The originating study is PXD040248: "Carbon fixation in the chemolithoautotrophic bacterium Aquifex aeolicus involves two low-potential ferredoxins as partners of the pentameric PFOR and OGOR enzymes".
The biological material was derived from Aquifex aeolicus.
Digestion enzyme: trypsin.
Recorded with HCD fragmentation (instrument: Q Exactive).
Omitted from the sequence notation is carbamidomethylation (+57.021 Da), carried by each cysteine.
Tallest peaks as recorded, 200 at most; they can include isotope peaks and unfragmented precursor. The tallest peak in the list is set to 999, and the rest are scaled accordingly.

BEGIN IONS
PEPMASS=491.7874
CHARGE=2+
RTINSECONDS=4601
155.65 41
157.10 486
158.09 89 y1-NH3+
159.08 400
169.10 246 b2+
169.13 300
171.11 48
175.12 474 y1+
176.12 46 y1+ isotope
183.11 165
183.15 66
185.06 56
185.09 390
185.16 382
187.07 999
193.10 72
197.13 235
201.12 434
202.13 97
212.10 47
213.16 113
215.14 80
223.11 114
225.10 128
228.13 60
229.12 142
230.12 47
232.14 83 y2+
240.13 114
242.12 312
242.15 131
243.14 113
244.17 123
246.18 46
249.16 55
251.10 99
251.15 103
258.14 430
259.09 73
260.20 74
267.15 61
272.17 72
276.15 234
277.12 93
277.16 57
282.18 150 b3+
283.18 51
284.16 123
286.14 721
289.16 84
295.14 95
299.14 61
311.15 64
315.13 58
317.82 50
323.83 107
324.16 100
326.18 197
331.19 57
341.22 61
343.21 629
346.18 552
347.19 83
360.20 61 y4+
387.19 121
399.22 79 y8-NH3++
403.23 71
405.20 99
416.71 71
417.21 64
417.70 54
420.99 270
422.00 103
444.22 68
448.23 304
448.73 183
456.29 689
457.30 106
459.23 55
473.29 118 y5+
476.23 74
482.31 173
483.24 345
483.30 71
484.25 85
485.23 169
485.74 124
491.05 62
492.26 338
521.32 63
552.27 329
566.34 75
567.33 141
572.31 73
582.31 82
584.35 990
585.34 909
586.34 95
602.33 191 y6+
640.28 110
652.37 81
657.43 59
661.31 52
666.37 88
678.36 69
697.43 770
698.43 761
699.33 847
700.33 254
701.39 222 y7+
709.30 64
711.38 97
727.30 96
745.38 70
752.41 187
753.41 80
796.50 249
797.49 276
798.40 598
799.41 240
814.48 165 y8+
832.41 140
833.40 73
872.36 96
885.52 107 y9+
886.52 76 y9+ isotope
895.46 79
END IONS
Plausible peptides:
1. PALVELGAGR - strong, 90%
Modified residues: none | Molecular formula: C43H75N13O13 | Monoisotopic mass: 981.5607 Da | Mass error: -0.5 ppm | Bond coverage: 8 of 9